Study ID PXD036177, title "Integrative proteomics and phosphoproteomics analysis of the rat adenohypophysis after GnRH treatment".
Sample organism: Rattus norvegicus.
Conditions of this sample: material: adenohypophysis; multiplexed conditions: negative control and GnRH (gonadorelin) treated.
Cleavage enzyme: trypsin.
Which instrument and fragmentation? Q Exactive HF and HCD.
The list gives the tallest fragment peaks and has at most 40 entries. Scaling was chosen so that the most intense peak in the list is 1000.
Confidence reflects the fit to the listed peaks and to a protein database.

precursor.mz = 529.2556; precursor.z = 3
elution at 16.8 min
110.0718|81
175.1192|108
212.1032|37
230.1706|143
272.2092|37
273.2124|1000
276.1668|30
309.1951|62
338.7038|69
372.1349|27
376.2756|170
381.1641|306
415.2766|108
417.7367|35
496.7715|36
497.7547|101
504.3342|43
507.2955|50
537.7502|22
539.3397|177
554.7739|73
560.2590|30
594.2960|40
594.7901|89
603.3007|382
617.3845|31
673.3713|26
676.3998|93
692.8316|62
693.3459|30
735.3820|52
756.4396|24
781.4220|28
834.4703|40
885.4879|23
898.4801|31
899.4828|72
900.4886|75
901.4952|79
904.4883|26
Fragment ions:
y8²⁺	603.3007
b1	381.1641
y2	539.3397
y1	376.2756
whole tag	230.1706
y6²⁺	497.7547
y3	676.3998
y8-NH3²⁺	594.7901
imm. H	110.0718
y7²⁺	554.7739
y3²⁺	338.7038
y5	834.4703
y8-H2O²⁺	594.2960
int PN	212.1032
y5²⁺	417.7367
int PNC(+57.02)	372.1349
Candidate sequences: {"(+229.16)-C(+47.98)PNC(+57.02)GTHYK(+229.16)": "fairly confident"}
Modified residues: a TMT 6/10/11-plex tag on the N-terminus, trioxidation on C1, carbamidomethylation on C4 and a TMT 6/10/11-plex tag on K9 | Formula: C60[13C]8H106N16[15N]2O21S2 | Intensity explained: 47% | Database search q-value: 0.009 | Protein match: Cytochrome c oxidase subunit 5B, mitochondrial (Cox5b, P12075) | Protein positions: 113-121 | Species: Rattus norvegicus | Order not shown by the fragments: G5-T6